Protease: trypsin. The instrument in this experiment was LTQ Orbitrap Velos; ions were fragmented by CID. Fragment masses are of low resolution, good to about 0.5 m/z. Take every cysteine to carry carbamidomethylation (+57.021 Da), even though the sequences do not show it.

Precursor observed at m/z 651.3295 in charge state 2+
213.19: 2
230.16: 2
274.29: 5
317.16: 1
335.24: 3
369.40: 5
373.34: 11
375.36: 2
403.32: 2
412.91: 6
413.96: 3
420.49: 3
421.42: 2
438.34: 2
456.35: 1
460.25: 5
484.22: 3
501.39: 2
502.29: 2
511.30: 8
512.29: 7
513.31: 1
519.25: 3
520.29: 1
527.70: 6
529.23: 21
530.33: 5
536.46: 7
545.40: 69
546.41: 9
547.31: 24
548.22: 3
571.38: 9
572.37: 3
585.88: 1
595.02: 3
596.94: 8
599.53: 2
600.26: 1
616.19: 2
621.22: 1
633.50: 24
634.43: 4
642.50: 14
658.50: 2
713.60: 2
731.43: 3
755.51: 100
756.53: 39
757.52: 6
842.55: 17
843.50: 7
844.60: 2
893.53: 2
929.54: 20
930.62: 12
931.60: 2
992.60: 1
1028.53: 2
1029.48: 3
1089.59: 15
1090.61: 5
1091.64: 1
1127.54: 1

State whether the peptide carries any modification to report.
No, none to report.

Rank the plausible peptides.
LVCSSPSPAEVR (firm)

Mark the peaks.
b2 = 213.19 | y2 = 274.29 | b3 = 373.34 | y3 = 403.32 | b4 = 460.25 | a5 = 519.25 | b5-H2O = 529.23 | y10^2+ = 545.40 | b5 = 547.31 | b5 iso1 = 548.22 | y5 = 571.38 | y5 iso1 = 572.37 | y11^2+ = 595.02 | precursor-H2O^2+ = 642.50 | b7 = 731.43 | y7 = 755.51 | y7 iso1 = 756.53 | y8 = 842.55 | y8 iso1 = 843.50 | y9 = 929.54 | y9 iso1 = 930.62 | b10 = 1028.53 | y10 = 1089.59 | y10 iso1 = 1090.61

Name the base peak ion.
m/z 755.51 is identified as y7, representing the last 7 residues (PSPAEVR), charge 1+.

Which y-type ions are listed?
y2, y3, y5, y7, y8, y9, y10 and y11.

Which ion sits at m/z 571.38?
Ion: y5. m/z: 571.38. Corresponds to the last 5 residues (PAEVR), charge 1+.

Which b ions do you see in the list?
b2, b3, b4, b5, b7 and b10.